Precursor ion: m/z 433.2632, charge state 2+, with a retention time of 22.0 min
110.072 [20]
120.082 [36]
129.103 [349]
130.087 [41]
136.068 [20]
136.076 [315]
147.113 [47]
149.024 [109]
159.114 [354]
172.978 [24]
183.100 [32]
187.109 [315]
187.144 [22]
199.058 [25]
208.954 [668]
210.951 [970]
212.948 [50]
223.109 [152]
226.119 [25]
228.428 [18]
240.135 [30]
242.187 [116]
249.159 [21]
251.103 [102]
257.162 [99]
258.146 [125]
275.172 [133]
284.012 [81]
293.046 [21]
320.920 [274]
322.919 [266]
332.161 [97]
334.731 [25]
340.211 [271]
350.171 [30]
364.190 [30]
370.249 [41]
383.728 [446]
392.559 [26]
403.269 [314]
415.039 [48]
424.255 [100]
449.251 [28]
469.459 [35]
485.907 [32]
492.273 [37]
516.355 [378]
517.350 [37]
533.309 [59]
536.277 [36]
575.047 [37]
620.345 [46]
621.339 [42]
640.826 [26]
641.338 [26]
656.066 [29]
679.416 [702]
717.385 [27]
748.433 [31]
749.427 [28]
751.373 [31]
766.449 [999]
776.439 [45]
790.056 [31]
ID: VSYLKQK (very high, 99%)
Molecular formula: C40H68N10O11
Calculated monoisotopic mass: 864.5069 Da
Error: +5.7 ppm
Explained intensity: 63%
Bond coverage: 6 of 6
Order not fixed by the main ion series: none
Annotated peaks: {"y1-H2O": 129.103, "y1-NH3": 130.087, "imm Y": 136.076, "y1": 147.113, "a2": 159.114, "b2": 187.109, "internal-SY-CO": 223.109, "internal-LK": 242.187, "internal-SY": 251.103, "y2-H2O": 257.162, "y2-NH3": 258.146, "y2": 275.172, "b3-H2O": 332.161, "y5^2": 340.211, "b3": 350.171, "internal-SYL": 364.190, "internal-LKQ": 370.249, "y6^2": 383.728, "y3": 403.269, "precursor-H2O^2": 424.255, "y4": 516.355, "internal-YLKQ": 533.309, "y5": 679.416, "y6-H2O": 748.433, "y6-NH3": 749.427, "y6": 766.449}

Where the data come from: The sample derives from Homo sapiens. MS/MS fragmentation: HCD.